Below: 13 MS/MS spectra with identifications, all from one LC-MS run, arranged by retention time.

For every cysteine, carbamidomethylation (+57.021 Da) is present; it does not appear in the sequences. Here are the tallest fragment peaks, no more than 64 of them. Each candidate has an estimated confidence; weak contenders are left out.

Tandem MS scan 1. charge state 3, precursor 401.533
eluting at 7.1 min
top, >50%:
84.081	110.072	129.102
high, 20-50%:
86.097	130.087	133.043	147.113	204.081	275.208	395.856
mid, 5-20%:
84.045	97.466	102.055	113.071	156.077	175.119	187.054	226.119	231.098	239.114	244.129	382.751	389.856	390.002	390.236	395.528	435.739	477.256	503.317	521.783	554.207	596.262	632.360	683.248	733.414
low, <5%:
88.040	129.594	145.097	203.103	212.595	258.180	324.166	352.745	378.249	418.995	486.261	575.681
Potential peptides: {"CATHTELDKK": "99%"}
PTMs: only the fixed ones; Explained intensity: 82%; Bond coverage: 9 of 9; Measured neutral mass: 1201.577 Da
Annotation:
ion	m/z
E-H2O immonium	84.05
K-NH3 immonium	84.08
L/I immonium	86.10
D immonium	88.04
E immonium	102.06
H immonium	110.07
y1-H2O	129.10
y2-NH3^2	129.59
y1-NH3	130.09
a1	133.04
y1	147.11
int TE-CO	203.10
a2	204.08
int TE	231.10
int TH	239.11
int DK	244.13
y2-NH3	258.18
y2	275.21
y3	390.24
precursor-H2O^3	395.53
precursor-NH3^3	395.86
y7^2	435.74
y8-H2O^2	477.26
y8^2	486.26
y4	503.32
y9^2	521.78
y5	632.36
y6	733.41

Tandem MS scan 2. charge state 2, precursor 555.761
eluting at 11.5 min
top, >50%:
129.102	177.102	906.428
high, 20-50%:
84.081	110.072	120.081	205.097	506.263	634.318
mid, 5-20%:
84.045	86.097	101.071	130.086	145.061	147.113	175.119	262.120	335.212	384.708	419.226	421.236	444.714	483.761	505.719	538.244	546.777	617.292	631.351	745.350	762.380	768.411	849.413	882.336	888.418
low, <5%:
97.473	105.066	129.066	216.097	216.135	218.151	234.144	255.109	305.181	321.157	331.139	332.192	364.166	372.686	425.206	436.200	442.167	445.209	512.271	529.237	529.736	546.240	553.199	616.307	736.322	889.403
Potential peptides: {"GFGSQQSSNAK": "99%"}
PTMs: none; Explained intensity: 72%; Bond coverage: 9 of 10; Measured neutral mass: 1109.507 Da
Annotation:
ion	m/z
Q-NH3 immonium	84.05
K-NH3 immonium	84.08
Q immonium	101.07
F immonium	120.08
y1-H2O	129.10
y1-NH3	130.09
int GS	145.06
y1	147.11
a2	177.10
b2	205.10
int SQ	216.10
y2	218.15
b3	262.12
b4-H2O	331.14
y3	332.19
y7-H2O^2	372.69
y4	419.23
y8^2	425.21
y9-H2O^2	444.71
y9-NH3^2	445.21
y5	506.26
y6-H2O	616.31
y6-NH3	617.29
y6	634.32
y7-NH3	745.35
y7	762.38
y8	849.41
y9-H2O	888.42
y9-NH3	889.40
y9	906.43

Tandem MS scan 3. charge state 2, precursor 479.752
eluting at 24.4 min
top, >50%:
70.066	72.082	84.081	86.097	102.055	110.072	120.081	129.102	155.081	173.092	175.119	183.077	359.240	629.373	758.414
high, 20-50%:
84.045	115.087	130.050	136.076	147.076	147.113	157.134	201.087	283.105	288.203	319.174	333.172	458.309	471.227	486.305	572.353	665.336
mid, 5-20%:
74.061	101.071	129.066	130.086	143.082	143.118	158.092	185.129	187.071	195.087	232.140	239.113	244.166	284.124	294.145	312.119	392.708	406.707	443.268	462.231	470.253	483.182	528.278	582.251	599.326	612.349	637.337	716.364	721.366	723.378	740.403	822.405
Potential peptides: {"EAEGNVALR": "99%"}
PTMs: none; Explained intensity: 50%; Bond coverage: 7 of 8; Measured neutral mass: 957.489 Da
Annotation:
ion	m/z
V immonium	72.08
E-H2O immonium	84.05
L/I immonium	86.10
a1	102.06
int AL-CO	157.13
y1-NH3	158.09
a2	173.09
y1	175.12
b2-H2O	183.08
int AL	185.13
int EG	187.07
b2	201.09
y2	288.20
b3-H2O	312.12
y3	359.24
y4	458.31
b5-H2O	483.18
y5	572.35
b6-H2O	582.25
y6-NH3	612.35
y6	629.37
y7-H2O	740.40
y7	758.41

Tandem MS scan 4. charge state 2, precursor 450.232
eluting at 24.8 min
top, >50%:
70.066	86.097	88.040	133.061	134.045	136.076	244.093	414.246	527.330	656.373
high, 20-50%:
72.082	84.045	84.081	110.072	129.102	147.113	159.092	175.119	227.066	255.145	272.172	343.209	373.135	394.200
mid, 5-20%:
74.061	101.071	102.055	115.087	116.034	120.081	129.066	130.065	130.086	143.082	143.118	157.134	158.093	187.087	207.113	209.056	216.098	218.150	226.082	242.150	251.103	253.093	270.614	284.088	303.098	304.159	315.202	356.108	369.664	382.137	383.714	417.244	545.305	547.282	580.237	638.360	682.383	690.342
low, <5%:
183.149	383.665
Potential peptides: {"DQELAAPR": "99%"}
PTMs: none; Explained intensity: 54%; Bond coverage: 6 of 7; Measured neutral mass: 898.449 Da
Annotation:
ion	m/z
P immonium	70.07
E-H2O immonium	84.05
L/I immonium	86.10
a1	88.04
Q immonium	101.07
E immonium	102.06
int AA-CO	115.09
int AA	143.08
y1-NH3	158.09
y1	175.12
a2	216.10
b2-H2O	226.08
b2-NH3	227.07
b2	244.09
y2-NH3	255.15
y2	272.17
y3	343.21
b3-NH3	356.11
b3	373.14
y7-H2O^2	383.71
y4	414.25
y5	527.33
y6-H2O	638.36
y6	656.37

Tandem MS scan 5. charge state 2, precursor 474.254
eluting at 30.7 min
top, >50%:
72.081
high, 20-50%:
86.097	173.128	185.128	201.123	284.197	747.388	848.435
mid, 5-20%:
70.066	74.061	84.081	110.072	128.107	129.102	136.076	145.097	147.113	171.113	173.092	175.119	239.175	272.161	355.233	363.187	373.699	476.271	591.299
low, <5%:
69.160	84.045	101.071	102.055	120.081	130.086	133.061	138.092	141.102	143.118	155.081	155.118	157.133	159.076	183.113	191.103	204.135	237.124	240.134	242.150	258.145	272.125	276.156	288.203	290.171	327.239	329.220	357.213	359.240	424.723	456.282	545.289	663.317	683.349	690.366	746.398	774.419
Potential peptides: {"VTGVDISEK": "99%"}
PTMs: none; Explained intensity: 60%; Bond coverage: 8 of 8; Measured neutral mass: 946.493 Da
Annotation:
ion	m/z
V immonium	72.08
T immonium	74.06
E-H2O immonium	84.05
K-NH3 immonium	84.08
L/I immonium	86.10
E immonium	102.06
y1-H2O	129.10
y1-NH3	130.09
y1	147.11
int TG	159.08
a2	173.13
b2-H2O	183.11
b2	201.12
b3-H2O	240.13
b3	258.15
int GVD	272.13
y2	276.16
a4	329.22
b4	357.21
y3	363.19
y8^2	424.72
y4	476.27
y5	591.30
y6	690.37
y7	747.39
y8	848.44

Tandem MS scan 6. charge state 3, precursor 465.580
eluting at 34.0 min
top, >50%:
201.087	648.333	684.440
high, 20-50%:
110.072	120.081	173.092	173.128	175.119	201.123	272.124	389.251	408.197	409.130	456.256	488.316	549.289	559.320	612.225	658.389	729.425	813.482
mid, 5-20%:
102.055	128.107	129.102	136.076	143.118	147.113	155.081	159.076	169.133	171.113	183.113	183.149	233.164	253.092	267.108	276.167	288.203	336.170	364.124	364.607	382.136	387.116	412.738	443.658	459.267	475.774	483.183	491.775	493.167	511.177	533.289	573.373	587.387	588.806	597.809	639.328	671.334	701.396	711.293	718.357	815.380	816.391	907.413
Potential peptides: {"VTEDHEPVVITR": "99%"}
PTMs: none; Explained intensity: 44%; Bond coverage: 11 of 11; Measured neutral mass: 1393.718 Da
Annotation:
ion	m/z
E immonium	102.06
H immonium	110.07
a2	173.13
y1	175.12
b2-H2O	183.11
b2	201.12
y2	276.17
int EDH-H2O	364.12
int EDH	382.14
y3	389.25
y8^2	475.77
int TEDH	483.18
y4	488.32
int EDHE	511.18
y9^2	533.29
y5	587.39
y10-H2O^2	588.81
y10^2	597.81
y11-H2O^2	639.33
y11^2	648.33
y6	684.44
b6	711.29
y7	813.48
b8	907.41

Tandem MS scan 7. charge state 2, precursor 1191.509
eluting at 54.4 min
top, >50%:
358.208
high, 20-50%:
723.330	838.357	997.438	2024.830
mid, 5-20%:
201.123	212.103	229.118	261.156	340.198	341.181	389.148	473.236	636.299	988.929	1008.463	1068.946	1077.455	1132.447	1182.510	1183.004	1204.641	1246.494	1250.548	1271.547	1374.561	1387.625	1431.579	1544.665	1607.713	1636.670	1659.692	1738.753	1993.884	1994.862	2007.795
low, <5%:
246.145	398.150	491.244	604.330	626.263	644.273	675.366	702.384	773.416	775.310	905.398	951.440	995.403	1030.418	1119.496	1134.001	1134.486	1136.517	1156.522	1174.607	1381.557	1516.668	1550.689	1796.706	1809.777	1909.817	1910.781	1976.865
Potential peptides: {"DICPSAMGYHNQGLDSYDPNK": "99%"}
PTMs: only the fixed ones; Explained intensity: 82%; Bond coverage: 18 of 20; Measured neutral mass: 2381.003 Da
Annotation:
ion	m/z
a2	201.12
int PN	212.10
b2	229.12
y2	261.16
y3-H2O	340.20
y3-NH3	341.18
y3	358.21
b3	389.15
y4	473.24
b6-H2O	626.26
y5	636.30
b6	644.27
y6	723.33
b7	775.31
y7	838.36
y16^2	905.40
y8	951.44
y18-NH3^2	988.93
b9	995.40
y18^2	997.44
y9	1008.46
y19-NH3^2	1068.95
y19^2	1077.46
y10-NH3	1119.50
b10	1132.45
y20^2	1134.00
y10	1136.52
precursor-H2O^2	1182.51
precursor-NH3^2	1183.00
b11	1246.49
b12	1374.56
y12	1387.63
b13	1431.58
a14	1516.67
b14	1544.67
y13	1550.69
y14	1607.71
b15	1659.69
y15	1738.75
y16	1809.78
y18-NH3	1976.87
y18	1993.88
b18-NH3	2007.80
b18	2024.83

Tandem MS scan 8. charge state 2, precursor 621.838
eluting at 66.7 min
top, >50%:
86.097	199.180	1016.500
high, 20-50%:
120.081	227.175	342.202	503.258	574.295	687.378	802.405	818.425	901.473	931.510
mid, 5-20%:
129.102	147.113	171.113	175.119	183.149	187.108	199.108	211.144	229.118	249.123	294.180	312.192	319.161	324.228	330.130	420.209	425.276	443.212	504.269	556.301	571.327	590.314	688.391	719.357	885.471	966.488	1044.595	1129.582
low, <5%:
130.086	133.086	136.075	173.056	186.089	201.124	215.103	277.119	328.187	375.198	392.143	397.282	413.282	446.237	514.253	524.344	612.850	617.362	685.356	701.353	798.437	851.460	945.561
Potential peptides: {"ILDVDLAGAAER": "99%"}
PTMs: none; Explained intensity: 58%; Bond coverage: 10 of 11; Measured neutral mass: 1241.661 Da
Annotation:
ion	m/z
L/I immonium	86.10
y1	175.12
int DV-CO	187.11
a2	199.18
int LD-CO	201.12
int DV	215.10
b2	227.18
int LD	229.12
int LDV	328.19
int DVD	330.13
b3	342.20
y3	375.20
int LDVD	443.21
y4	446.24
y5	503.26
b5	556.30
y6	574.30
y7	687.38
y8	802.41
y9	901.47
y10	1016.50
y11	1129.58
Likely also present: TPLIISGAIDDK, charge 2, m/z 621.85; its peaks: y1 147.11, b2 199.11, b3 312.19, b4 425.28, y8 818.43, y9 931.51, y10 1044.60

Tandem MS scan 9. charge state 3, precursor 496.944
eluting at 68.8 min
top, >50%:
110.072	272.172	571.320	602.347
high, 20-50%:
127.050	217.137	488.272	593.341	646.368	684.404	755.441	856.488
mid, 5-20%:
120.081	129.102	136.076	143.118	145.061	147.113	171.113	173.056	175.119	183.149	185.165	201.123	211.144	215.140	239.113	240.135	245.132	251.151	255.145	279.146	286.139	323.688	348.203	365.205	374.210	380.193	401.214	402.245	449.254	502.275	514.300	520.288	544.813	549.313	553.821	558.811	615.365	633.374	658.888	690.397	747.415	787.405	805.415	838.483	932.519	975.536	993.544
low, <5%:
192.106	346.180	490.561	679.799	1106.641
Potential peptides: {"GDLPLHTALGLEPR": "99%"}
PTMs: none; Explained intensity: 71%; Bond coverage: 12 of 13; Measured neutral mass: 1487.810 Da
Annotation:
ion	m/z
H immonium	110.07
int LG-CO	143.12
a2	145.06
int LG	171.11
b2	173.06
y1	175.12
int LP-CO	183.15
y3-H2O^2	192.11
int LP	211.14
int HT	239.11
int LH	251.15
y2-NH3	255.15
y2	272.17
b3	286.14
int PLH	348.20
y3	401.21
int PLHT	449.25
b10^2	488.27
y4	514.30
int PLHTA	520.29
b11^2	544.81
y10^2	553.82
y5	571.32
y11-H2O^2	593.34
y11^2	602.35
int PLHTAL	633.37
y12^2	658.89
y6	684.40
y7	755.44
b8-H2O	787.41
b8	805.42
y8-H2O	838.48
y8	856.49
y9	993.54
y10	1106.64
Likely also present: MLTPFGVAR, charge 2, m/z 496.27; its peaks: b2 245.13, b3 346.18, y4 402.25, y5 549.31, y6 646.37, y7 747.42

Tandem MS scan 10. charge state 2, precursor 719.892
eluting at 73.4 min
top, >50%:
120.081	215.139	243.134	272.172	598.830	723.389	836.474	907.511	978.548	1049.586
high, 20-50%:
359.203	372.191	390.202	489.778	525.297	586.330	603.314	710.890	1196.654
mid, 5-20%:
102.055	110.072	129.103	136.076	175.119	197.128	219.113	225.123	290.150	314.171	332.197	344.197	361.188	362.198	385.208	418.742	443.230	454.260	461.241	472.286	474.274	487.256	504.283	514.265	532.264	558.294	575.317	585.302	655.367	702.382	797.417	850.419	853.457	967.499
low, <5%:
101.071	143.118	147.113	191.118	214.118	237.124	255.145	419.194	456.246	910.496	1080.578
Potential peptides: {"ELFAAAIHNLSPR": "99%"}
PTMs: none; Explained intensity: 90%; Bond coverage: 12 of 12; Measured neutral mass: 1437.769 Da
Annotation:
ion	m/z
a1	102.06
H immonium	110.07
F immonium	120.08
y1	175.12
int FA-CO	191.12
int AAA	214.12
a2	215.14
int FA	219.11
b2-H2O	225.12
b2	243.13
y2-NH3	255.15
y2	272.17
int FAA	290.15
int LFA	332.20
y3	359.20
int FAAA	361.19
y6^2	362.20
b3-H2O	372.19
b3	390.20
y7^2	418.74
b4-H2O	443.23
y8^2	454.26
b4	461.24
y4	472.29
y9^2	489.78
b5-H2O	514.27
y10^2	525.30
a6	575.32
b6-H2O	585.30
y5	586.33
y11^2	598.83
b6	603.31
y12^2	655.37
precursor-H2O^2	710.89
y6	723.39
y7	836.47
b8	853.46
y8	907.51
b9	967.50
y9	978.55
y10	1049.59
b10	1080.58
y11	1196.65

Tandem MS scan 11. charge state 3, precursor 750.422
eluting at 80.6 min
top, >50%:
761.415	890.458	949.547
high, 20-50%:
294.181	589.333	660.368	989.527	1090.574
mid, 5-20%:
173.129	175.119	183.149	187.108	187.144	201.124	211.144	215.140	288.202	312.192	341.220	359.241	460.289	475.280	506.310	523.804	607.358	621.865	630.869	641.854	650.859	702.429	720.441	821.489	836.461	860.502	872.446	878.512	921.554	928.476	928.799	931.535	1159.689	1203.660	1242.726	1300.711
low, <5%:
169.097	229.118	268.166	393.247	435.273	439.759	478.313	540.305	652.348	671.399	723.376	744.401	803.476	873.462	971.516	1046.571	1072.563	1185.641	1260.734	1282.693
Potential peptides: {"LLAHATLTGAPLTVETAETAIR": "99%"}
PTMs: none; Explained intensity: 92%; Bond coverage: 18 of 21; Measured neutral mass: 2248.244 Da
Annotation:
ion	m/z
int AP	169.10
int TV-CO	173.13
y1	175.12
int PL-CO	183.15
int TL-CO	187.14
int TV	201.12
int PL	211.14
int TL	215.14
int VE	229.12
y2	288.20
int PLT-H2O	294.18
int PLT	312.19
y3	359.24
b4	435.27
b9^2	439.76
y4	460.29
b10^2	475.28
a5	478.31
b5	506.31
b11^2	523.80
int PLTVE	540.31
y5	589.33
b6	607.36
b13-H2O^2	621.87
b13^2	630.87
y12-H2O^2	641.85
y12^2	650.86
y6	660.37
b14-H2O^2	671.40
b7-H2O	702.43
b7	720.44
y7	761.42
b8-H2O	803.48
b8	821.49
b9-H2O	860.50
y8-H2O	872.45
b9	878.51
y8	890.46
a10	921.55
b10-H2O	931.54
b10	949.55
y9-H2O	971.52
y9	989.53
y10-H2O	1072.56
y10	1090.57
b12	1159.69
y11-H2O	1185.64
y11	1203.66
b13-H2O	1242.73
b13	1260.73
y12-H2O	1282.69
y12	1300.71

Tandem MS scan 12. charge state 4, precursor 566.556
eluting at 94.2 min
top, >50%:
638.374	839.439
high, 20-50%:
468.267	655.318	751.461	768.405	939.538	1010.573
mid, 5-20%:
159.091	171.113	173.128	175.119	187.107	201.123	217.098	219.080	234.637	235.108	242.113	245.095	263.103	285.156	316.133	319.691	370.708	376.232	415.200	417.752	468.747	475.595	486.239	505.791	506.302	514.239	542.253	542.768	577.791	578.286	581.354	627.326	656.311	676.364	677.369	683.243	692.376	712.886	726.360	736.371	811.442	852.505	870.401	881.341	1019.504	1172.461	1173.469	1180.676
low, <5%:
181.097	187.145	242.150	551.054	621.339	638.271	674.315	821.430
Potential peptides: {"FDAAHLLAPM(ox)AVASTLGLGHVR": "99%"}
PTMs: oxidation on M10; Explained intensity: 73%; Bond coverage: 15 of 21; Measured neutral mass: 2262.195 Da
Annotation:
ion	m/z
int AV	171.11
y1	175.12
int M(ox)A	219.08
y4^2	234.64
a2	235.11
int AVA	242.15
b2-H2O	245.10
b2	263.10
b3-H2O	316.13
y6^2	319.69
y7^2	376.23
int PM(ox)AV	415.20
y8-H2O^2	417.75
y4	468.27
b9^2	468.75
y14^3	475.60
int PM(ox)AVA	486.24
y10^2	505.79
b11^2	577.79
y5	581.35
b12^2	627.33
y6	638.37
b6	655.32
y14^2	712.89
y7	751.46
b7	768.41
a8	811.44
b8-H2O	821.43
b8	839.44
y8	852.51
y9	939.54
y10	1010.57
y12	1180.68

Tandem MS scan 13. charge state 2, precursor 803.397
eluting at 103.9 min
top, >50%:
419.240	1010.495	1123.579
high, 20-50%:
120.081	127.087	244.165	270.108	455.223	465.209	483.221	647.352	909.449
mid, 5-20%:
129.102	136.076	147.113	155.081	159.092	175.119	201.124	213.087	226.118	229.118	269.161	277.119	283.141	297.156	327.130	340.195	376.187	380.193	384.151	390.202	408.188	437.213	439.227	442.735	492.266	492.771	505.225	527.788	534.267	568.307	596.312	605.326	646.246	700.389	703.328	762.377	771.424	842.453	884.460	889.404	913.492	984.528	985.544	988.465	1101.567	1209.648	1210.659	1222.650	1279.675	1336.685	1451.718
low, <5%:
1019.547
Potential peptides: {"GPDGGVITFDIDPFR": "99%"}
PTMs: none; Explained intensity: 63%; Bond coverage: 12 of 14; Measured neutral mass: 1604.779 Da
Annotation:
ion	m/z
F immonium	120.08
a2	127.09
b2	155.08
y1	175.12
int DI-CO	201.12
int PD	213.09
int DI	229.12
b3	270.11
b4	327.13
int FDI	376.19
b5	384.15
y3	419.24
y7^2	455.22
b6-H2O	465.21
b6	483.22
y4	534.27
y5	647.35
y6	762.38
y7	909.45
y8	1010.50
y9	1123.58
y10	1222.65
y11	1279.68
y12	1336.69
y13	1451.72

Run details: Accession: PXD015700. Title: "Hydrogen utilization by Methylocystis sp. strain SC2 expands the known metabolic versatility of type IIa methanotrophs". In terms of species, the sample is from Methylocystis hydrogenophila. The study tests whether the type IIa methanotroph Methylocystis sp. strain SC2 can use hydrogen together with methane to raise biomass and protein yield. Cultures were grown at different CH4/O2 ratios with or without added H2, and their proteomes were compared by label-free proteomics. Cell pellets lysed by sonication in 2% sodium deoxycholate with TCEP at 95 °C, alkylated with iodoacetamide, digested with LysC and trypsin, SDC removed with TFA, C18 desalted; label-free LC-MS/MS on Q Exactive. The sample: strain: SC2; material: cells. Proteolytic enzyme: trypsin. Mass spectrometer: Q Exactive.